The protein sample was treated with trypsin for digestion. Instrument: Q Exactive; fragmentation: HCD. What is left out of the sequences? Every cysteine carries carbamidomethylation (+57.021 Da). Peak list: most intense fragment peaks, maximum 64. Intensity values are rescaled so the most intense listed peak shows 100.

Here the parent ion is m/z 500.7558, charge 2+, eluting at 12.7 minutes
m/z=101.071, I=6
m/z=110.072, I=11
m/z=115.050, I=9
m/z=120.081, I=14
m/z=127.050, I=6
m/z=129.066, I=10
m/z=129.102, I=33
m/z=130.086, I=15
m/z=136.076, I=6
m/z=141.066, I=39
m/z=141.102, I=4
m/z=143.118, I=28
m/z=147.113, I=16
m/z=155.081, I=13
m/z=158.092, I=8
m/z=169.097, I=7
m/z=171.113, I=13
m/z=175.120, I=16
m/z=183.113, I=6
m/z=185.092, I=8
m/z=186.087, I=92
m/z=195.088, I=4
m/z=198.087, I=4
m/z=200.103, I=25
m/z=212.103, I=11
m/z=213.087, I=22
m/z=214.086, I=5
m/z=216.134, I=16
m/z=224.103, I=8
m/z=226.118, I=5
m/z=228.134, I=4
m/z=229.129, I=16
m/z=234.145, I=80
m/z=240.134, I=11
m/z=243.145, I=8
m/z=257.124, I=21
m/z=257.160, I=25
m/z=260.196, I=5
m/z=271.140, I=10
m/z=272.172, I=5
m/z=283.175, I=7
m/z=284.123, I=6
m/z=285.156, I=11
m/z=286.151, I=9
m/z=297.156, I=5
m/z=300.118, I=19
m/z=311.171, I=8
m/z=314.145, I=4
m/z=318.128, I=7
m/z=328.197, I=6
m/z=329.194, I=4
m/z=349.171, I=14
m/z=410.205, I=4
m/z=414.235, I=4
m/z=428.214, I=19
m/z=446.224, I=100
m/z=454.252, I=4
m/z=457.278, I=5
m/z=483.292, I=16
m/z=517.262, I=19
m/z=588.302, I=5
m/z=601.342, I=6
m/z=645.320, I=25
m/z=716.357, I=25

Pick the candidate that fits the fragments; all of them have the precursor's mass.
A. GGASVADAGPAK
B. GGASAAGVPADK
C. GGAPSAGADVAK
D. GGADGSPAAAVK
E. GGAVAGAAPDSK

Best fit: E
Compare the matched b and y ions: 3 for A, 3 for B, 3 for C, 3 for D and 11 for E.

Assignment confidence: firm, 99%
What each peak is: {"y4": 446.22, "b3": 186.09, "y2": 234.15, "y1-H2O": 129.10, "int AV-CO": 143.12, "y8": 716.36, "int AGA": 200.10, "a4": 257.16, "y7": 645.32, "int PD": 213.09, "y5": 517.26, "int PDS": 300.12, "y4-H2O": 428.21, "y1": 147.11, "y2-H2O": 216.13, "y1-NH3": 130.09, "y3": 349.17, "int AV": 171.11, "int AAP": 240.13, "b4": 285.16, "int GA": 129.07, "int AGAA": 271.14, "b2": 115.05, "a3": 158.09, "int PD-CO": 185.09, "int AP": 169.10, "int APD": 284.12, "int GA-CO": 101.07, "y6": 588.30, "int GAAP": 297.16, "int AP-CO": 141.10, "int GAV": 228.13}